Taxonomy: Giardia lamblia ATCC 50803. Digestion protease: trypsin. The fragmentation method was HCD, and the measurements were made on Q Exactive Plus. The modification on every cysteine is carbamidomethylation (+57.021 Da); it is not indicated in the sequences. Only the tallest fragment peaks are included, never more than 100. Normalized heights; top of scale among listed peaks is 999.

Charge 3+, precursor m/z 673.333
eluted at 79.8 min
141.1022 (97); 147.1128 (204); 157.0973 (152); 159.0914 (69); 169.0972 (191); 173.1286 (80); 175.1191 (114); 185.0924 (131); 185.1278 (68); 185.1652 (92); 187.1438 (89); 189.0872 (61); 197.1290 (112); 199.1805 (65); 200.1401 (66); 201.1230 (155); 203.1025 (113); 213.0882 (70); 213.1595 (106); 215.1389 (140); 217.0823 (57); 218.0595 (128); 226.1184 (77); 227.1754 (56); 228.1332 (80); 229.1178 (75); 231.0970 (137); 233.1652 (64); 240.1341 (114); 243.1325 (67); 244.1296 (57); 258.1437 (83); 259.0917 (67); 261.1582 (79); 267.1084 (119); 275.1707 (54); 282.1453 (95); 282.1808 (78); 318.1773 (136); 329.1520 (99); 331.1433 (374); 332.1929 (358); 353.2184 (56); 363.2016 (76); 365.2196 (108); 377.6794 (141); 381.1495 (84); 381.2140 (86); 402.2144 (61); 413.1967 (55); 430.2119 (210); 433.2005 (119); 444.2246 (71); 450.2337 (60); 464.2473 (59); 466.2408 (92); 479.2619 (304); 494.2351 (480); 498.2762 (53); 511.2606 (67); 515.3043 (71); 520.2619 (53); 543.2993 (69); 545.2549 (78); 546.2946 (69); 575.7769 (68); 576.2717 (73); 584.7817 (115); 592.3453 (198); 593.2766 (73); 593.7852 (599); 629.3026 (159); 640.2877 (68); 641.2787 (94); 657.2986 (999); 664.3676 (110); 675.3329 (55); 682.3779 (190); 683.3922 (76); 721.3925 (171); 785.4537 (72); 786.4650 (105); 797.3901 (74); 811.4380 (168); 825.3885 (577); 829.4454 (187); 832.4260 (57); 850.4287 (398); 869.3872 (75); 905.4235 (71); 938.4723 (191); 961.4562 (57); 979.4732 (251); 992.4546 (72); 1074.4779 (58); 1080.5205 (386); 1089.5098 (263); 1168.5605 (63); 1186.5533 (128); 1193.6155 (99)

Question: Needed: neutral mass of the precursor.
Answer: Result 2016.977 Da; calc: (m/z − 1.00728) × 3.

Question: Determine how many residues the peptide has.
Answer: 17 residues.

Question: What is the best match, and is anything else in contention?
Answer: HENLYPALTEEELFGQK
Match confidence: very strong
Also possible: nothing close

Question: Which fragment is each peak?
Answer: 147.1128 = y1 +K; 275.1707 = y2 +Q; 332.1929 = y3 +G; 479.2619 = y4 +F; 240.1341 = y4^2+; 592.3453 = y5 +L; 721.3925 = y6 +E; 850.4287 = y7 +E; 979.4732 = y8 +E; 1080.5205 = y9 +T; 267.1084 = b2 +HE; 381.1495 = b3 +N; 494.2351 = b4 +L; 657.2986 = b5 +Y; 329.1520 = b5^2+; 377.6794 = b6^2+ +P; 825.3885 = b7 +A; 413.1967 = b7^2+; 938.4723 = b8 +L; 520.2619 = b9^2+ +T; 1168.5605 = b10 +E; 584.7817 = b10^2+; 258.1437 = y2-NH3; 832.4260 = y7-H2O; 961.4562 = y8-H2O; 511.2606 = b9-H2O^2+; 575.7769 = b10-H2O^2+; 576.2717 = b10-NH3^2+; 466.2408 = a4; 629.3026 = a5; 797.3901 = a7; 141.1022 = internal PA-CO; 169.0972 = internal PA; 185.1278 = internal AL; 187.1438 = internal LT-CO; 197.1290 = internal LT-H2O; 200.1401 = internal NL-CO; 203.1025 = internal TE-CO; 213.0882 = internal TE-H2O; 215.1389 = internal LT; 228.1332 = internal NL; 231.0970 = internal TE; 233.1652 = internal LF-CO; 243.1325 = internal EL; 259.0917 = internal EE; 261.1582 = internal LF; 282.1808 = internal PAL